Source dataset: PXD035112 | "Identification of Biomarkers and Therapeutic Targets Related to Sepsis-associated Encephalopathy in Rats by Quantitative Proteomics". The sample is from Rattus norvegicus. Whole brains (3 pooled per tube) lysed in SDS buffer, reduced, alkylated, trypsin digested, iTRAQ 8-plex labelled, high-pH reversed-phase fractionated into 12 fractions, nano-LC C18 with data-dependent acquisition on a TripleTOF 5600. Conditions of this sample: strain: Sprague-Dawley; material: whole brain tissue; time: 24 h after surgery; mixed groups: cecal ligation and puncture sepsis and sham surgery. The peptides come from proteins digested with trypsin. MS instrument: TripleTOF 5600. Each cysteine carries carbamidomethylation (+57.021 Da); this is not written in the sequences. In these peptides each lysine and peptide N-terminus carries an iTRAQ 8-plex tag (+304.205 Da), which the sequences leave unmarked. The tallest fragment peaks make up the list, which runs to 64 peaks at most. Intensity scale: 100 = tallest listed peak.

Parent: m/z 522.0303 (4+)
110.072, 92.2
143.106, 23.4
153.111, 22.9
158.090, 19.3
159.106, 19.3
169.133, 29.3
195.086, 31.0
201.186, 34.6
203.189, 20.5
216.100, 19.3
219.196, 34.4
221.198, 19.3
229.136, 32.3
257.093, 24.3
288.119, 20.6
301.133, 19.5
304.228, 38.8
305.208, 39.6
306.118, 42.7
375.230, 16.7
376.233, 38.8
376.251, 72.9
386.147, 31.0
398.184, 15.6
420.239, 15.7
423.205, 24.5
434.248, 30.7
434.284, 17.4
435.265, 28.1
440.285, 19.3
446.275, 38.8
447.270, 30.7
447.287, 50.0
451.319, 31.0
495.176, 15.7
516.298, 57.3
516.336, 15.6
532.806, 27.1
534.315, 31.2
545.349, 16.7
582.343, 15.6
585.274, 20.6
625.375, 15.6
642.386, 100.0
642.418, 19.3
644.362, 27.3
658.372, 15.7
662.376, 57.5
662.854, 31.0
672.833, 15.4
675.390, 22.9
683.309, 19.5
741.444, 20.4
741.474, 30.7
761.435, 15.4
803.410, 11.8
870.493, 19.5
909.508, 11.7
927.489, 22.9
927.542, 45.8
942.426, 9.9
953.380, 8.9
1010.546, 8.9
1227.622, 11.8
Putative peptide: AASAGVPYHGEVPVSLAR
Match confidence: very high, 99%
Other candidates: n/a
Modifications: only the fixed ones
Elemental formula: C86[13C]7H149N26[15N]O27
Theoretical neutral mass: 2084.1321 Da
Mass error: -19.2 ppm
Matched intensity: 40%
Bond coverage: 12 of 17
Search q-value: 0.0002
Protein match: Spectrin beta chain, non-erythrocytic 2 (Sptbn2, Q9QWN8)
Taxon: Rattus norvegicus
Measured neutral mass: 2084.092 Da
Marked peaks: y6 (642.386), Imm-H (110.072), b1 (376.251), b5 (662.376), b2 (447.287), y9 (927.542), y4 (446.275), b3 (534.315), y12++ (662.854), y7 (741.474), b5-H2O (644.362), y10++ (532.806), y8 (870.493), y1-NH3 (158.090), y5 (545.349), internal-PYH (398.184), y6-NH3 (625.375), b6 (761.435), y9-H2O (909.508)